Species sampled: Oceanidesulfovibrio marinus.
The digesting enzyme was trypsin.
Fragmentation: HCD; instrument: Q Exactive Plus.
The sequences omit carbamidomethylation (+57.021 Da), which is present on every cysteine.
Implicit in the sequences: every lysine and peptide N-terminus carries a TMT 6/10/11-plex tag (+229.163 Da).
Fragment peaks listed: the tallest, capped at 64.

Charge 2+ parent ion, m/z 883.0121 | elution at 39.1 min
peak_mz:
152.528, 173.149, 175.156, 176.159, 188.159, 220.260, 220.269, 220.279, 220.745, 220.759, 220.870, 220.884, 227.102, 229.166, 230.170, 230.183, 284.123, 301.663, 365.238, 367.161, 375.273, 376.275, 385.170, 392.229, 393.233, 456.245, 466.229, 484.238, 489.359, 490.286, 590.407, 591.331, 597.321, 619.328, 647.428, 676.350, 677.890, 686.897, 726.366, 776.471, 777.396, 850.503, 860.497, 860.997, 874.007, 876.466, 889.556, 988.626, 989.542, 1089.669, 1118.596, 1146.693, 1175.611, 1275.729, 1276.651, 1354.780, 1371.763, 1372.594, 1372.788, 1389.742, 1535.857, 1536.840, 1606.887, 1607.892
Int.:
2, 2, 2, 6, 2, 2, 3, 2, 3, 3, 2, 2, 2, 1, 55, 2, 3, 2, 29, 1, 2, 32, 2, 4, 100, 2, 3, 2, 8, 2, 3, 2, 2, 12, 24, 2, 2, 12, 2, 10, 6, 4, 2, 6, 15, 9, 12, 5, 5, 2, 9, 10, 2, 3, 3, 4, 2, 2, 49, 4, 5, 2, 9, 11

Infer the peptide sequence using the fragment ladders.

Precursor (2+) at m/z 883.0121: neutral mass 1764.010 Da.

The y series goes from the C-terminus, and its starting value is water plus a proton (19.018):
y1 376.275: +357.257 = K(+229.16)
y2 489.359: +113.084 = L/I
y3 590.407: +101.048 = T
y4 647.428: +57.021 = G
y5 776.471: +129.043 = E
y6 889.556: +113.085 = L/I
y7 988.626: +99.070 = V
y8 1089.669: +101.043 = T
y9 1146.693: +57.024 = G
y10 1275.729: +129.036 = E
y11 1372.788: +97.059 = P
Mass difference, last y ion to MH+: 392.23 = Y with the terminal +229.16

b ladder from the N-terminus, baseline proton = 1.007:
b1 393.233: +392.226 = Y with the terminal +229.16
b2 490.286: +97.053 = P
b3 619.328: +129.042 = E
b4 676.350: +57.022 = G
b5 777.396: +101.046 = T
b6 876.466: +99.070 = V
b7 989.542: +113.076 = L/I
b8 1118.596: +129.054 = E
b9 1175.611: +57.015 = G
b10 1276.651: +101.040 = T
b11 1389.742: +113.091 = L/I
MH+ minus water minus the last b ion: 357.26 = K(+229.16)

Sequence matched: YPEGTVLEGTIK (theoretical mass 1764.007 Da). These steps cannot tell L from I.

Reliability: 0.99
Explained peaks: y1 (376.275) | y2 (489.359) | y3 (590.407) | y4 (647.428) | y5 (776.471) | y6 (889.556) | y7 (988.626) | y8 (1089.669) | y9 (1146.693) | y10 (1275.729) | y11 (1372.788) | y11++ (686.897) | b1 (393.233) | b2 (490.286) | b3 (619.328) | b4 (676.350) | b5 (777.396) | b6 (876.466) | b7 (989.542) | b8 (1118.596) | b9 (1175.611) | b10 (1276.651) | b11 (1389.742) | y11-H2O (1354.780) | y11-H2O++ (677.890) | a1 (365.238) | a3 (591.331) | precursor-H2O++ (874.007) | internal PE (227.102) | internal PEG (284.123) | internal PEGT (385.170) | internal PEGTV (484.238) | internal PEGTVL (597.321) | whole tag (230.170)